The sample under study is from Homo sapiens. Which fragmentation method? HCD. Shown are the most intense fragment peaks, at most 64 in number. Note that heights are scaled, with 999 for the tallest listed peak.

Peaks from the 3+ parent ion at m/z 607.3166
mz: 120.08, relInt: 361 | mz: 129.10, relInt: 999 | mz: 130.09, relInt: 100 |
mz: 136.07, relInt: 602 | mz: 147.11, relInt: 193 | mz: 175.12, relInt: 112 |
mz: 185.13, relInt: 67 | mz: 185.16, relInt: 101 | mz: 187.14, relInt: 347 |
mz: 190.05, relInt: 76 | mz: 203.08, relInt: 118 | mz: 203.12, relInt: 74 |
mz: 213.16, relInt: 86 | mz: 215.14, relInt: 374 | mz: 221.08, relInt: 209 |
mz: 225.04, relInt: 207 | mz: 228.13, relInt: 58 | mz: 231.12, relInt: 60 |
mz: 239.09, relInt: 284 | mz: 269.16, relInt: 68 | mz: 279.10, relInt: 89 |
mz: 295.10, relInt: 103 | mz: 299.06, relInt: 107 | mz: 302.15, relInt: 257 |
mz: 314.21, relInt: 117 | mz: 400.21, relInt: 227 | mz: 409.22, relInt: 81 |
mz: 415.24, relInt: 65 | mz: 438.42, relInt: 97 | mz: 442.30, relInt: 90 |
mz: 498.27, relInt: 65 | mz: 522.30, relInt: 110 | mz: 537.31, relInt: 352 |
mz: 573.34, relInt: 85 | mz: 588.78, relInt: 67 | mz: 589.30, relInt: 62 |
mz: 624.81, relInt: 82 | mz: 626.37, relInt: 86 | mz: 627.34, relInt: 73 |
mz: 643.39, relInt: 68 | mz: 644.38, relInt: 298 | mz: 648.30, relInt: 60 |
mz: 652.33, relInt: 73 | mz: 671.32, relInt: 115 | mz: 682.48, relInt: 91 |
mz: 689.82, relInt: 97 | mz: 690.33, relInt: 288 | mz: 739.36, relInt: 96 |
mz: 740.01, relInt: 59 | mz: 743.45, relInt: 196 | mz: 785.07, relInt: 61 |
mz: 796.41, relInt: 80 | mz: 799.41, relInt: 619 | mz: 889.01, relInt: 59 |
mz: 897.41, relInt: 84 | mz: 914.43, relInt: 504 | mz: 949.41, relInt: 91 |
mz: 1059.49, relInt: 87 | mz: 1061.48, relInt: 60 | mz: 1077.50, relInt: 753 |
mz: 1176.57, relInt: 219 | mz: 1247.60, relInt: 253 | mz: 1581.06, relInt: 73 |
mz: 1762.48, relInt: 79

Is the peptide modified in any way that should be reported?
No, nothing to report.

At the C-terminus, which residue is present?
K, lysine.

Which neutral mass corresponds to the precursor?
It comes to 1818.928 Da, via (m/z − 1.00728) × 3.

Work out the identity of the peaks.
y1: 147.11
y4: 537.31
y4²⁺: 269.16
y5: 652.33
y6: 799.41
y6²⁺: 400.21
y7: 914.43
y8: 1077.50
y9: 1176.57
y9²⁺: 588.78
y10: 1247.60
y11²⁺: 689.82
y12²⁺: 739.36
b4: 442.30
b5: 573.34
b6: 644.38
b7: 743.45
y1-H2O: 129.10
y1-NH3: 130.09
y7-NH3: 897.41
y8-H2O: 1059.49
b6-H2O: 626.37
b6-NH3: 627.34
LV-CO internal: 185.16
TL-CO internal: 187.14
MA internal: 203.08
VM-CO internal: 203.12
LV internal: 213.16
TL internal: 215.14
VM internal: 231.12
YD internal: 279.10
VMA internal: 302.15
TLV internal: 314.21
LVMA internal: 415.24
Imm-F: 120.08
Imm-Y: 136.07

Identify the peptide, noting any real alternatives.
KTLVMAVYDFDRFSK 99%

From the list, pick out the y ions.
y1, y4, y5, y6, y7, y8, y9, y10, y11 and y12.

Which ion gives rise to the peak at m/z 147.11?
The ion y1 accounts for m/z 147.11: the last residue (K), charge 1+.

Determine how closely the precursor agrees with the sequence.
m/z calculated: 607.3186. Resulting error: -3.2 ppm.